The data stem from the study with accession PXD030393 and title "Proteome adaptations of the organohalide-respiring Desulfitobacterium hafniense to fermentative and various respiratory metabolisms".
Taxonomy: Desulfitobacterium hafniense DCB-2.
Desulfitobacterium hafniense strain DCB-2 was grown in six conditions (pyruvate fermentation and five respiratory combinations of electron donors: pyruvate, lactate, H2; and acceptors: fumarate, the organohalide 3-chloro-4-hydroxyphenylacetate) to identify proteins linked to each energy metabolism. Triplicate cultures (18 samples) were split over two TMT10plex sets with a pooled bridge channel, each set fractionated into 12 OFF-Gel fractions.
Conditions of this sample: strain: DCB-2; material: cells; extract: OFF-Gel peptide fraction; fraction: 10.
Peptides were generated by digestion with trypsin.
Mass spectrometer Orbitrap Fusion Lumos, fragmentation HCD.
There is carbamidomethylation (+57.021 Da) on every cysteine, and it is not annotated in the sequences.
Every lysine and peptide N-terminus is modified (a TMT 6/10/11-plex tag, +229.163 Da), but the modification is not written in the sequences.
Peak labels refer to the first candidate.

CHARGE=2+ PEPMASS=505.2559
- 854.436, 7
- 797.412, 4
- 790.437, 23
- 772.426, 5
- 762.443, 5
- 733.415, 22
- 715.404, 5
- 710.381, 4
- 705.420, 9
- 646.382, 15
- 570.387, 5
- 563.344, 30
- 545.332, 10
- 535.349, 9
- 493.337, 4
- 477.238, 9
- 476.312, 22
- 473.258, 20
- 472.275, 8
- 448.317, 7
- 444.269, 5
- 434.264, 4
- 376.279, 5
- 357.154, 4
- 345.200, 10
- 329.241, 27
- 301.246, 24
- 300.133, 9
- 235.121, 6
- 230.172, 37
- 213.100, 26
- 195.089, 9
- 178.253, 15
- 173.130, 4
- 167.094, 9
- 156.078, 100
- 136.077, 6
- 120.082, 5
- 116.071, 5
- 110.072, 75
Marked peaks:
156.078 → y1 +H
213.100 → y2 +G
300.133 → y3 +S
329.241 → b1 +V
476.312 → b2 +F
563.344 → b3 +S
710.381 → b4 +M[Oxidation]
797.412 → b5 +S
854.436 → b6 +G
195.089 → y2-18
545.332 → b3-18
646.382 → b4-64
733.415 → b5-64
790.437 → b6-64
301.246 → a1
448.317 → a2
535.349 → a3
473.258 → prec-64(2+)
110.072 → H immonium
120.082 → F immonium
230.172 → intact tag
Plausible peptides:
  VFSM[Oxidation]SGH	0.99
Molecular formula: C41[13C]4H69N10[15N]O13S; Calculated mass: 1008.4902 Da; Error: +7.0 ppm; Intensity explained: 80%; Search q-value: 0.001; Protein match: Selenocysteine-specific elongation factor (Dhaf_4266, B8FUK1); Location: 187-193; Residues whose order the peaks leave open: none